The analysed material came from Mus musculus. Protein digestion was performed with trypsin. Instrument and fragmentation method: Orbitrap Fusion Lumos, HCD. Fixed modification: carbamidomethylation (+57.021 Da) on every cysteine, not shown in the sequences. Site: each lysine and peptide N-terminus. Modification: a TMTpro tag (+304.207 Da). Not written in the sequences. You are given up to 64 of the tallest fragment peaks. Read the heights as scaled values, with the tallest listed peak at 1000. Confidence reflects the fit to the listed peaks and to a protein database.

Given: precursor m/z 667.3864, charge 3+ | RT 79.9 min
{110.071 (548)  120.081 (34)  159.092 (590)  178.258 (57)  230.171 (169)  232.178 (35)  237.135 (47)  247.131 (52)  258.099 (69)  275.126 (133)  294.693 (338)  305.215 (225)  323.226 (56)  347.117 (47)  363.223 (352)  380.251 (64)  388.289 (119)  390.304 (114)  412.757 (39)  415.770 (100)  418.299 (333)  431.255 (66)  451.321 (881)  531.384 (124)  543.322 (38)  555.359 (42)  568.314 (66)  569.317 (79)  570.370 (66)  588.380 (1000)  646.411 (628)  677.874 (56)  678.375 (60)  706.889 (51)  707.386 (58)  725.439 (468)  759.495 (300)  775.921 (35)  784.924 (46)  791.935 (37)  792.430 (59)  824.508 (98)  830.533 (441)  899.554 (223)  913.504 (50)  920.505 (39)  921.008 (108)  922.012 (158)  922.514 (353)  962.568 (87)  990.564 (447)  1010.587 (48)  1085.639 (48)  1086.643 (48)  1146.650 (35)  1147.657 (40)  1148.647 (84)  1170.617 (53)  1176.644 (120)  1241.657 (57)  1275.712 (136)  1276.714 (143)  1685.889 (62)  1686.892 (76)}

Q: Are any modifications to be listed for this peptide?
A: Negative.

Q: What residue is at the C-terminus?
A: Lysine, i.e. K.

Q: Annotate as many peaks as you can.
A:
- y1, 451.32
- y2, 588.38
- y2++, 294.69
- y3, 725.44
- y3++, 363.22
- y4, 824.51
- y4++, 412.76
- y5, 1010.59
- y6, 1170.62
- y7, 1241.66
- y8++, 677.87
- y10++, 791.94
- b1, 418.30
- b2, 531.38
- b3, 646.41
- b4, 759.50
- b5, 830.53
- b6, 990.56
- b7, 1176.64
- b8, 1275.71
- b9++, 706.89
- y2-H2O, 570.37
- a1, 390.30
- a6, 962.57
- a7, 1148.65
- VH internal, 237.14
- HH-CO internal, 247.13
- HH internal, 275.13
- CW internal, 347.12
- H immonium, 110.07
- W immonium, 159.09
- tag ion, 305.22
- y8++ iso1, 678.38
- b9++ iso1, 707.39
- y10++ iso1, 792.43
- b8 iso1, 1276.71

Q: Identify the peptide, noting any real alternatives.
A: ILDIACWVHHK
Estimated confidence: 99%
Other possibilities: nothing close

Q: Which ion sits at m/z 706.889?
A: m/z 706.889, ion b9++, the first 9 residues (ILDIACWVH), charge 2+.

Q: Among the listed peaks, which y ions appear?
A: y1, y2, y3, y4, y5, y6, y7, y8 and y10.

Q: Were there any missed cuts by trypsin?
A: Missed sites: 0.

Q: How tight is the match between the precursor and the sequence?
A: The computed m/z is 667.3847; the error is therefore +2.5 ppm.